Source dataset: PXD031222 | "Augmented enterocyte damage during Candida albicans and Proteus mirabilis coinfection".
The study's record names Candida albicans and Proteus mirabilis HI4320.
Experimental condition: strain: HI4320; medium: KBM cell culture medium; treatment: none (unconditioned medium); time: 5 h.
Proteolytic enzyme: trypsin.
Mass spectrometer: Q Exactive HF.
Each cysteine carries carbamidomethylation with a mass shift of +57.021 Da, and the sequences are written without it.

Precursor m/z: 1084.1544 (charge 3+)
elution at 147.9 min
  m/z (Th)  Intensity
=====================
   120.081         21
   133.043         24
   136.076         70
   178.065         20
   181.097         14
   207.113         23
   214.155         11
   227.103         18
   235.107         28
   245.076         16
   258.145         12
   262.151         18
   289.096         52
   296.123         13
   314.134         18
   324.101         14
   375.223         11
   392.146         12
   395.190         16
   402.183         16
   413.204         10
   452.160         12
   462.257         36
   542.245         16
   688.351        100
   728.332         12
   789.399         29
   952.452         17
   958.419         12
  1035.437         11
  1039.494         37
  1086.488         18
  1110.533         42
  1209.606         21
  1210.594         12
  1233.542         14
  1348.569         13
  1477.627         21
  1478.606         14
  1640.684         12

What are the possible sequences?
SFIENHTEQFDEYCQLVASYTPESVEK
P(correct): 0.99
Other contenders: n/a

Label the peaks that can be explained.
y3: 375.22
y4: 462.26
y6: 688.35
y7: 789.40
y8: 952.45
y9: 1039.49
y10: 1110.53
y11: 1209.61
b2: 235.11
b6: 728.33
b8: 958.42
b9: 1086.49
b10: 1233.54
b11: 1348.57
b12: 1477.63
b13: 1640.68
y2-H2O: 258.15
a2: 207.11
int(PE): 227.10
int(DE): 245.08
int(CQ): 289.10
int(PES-H2O): 296.12
int(PES): 314.13
int(YC): 324.10
int(FDE): 392.15
int(CQL): 402.18
int(PESV): 413.20
int(YCQ): 452.16
int(PESVE): 542.25
imm. F: 120.08
imm. C(cam): 133.04
imm. Y: 136.08

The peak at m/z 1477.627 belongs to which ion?
The annotation at m/z 1477.627 is b12, which stands for the first 12 residues (SFIENHTEQFDE), charge 1+.